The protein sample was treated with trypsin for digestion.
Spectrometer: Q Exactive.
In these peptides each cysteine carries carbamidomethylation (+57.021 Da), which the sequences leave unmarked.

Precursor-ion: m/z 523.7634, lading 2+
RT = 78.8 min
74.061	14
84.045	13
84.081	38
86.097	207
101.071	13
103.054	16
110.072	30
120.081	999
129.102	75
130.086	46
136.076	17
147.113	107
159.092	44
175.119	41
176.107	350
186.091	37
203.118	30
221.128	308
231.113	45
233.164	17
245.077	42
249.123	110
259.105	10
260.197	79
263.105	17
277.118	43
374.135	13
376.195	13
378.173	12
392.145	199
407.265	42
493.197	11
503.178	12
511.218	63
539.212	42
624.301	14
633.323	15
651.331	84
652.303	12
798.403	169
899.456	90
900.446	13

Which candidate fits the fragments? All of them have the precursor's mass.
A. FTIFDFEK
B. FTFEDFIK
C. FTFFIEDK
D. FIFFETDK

Option B, FTFEDFIK.

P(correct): 99%
Matched peaks:
147.113: y1
260.197: y2
407.265: y3
651.331: y5
798.403: y6
899.456: y7
249.123: b2
129.102: y1-H2O
130.086: y1-NH3
633.323: y5-H2O
231.113: b2-H2O
221.128: a2
245.077: internal-ED
263.105: internal-DF
277.118: internal-FE
374.135: internal-FED-H2O
392.145: internal-FED
539.212: internal-FEDF
74.061: imm. T
84.045: imm. E-H2O
84.081: imm. K-NH3
86.097: imm. L/I
120.081: imm. F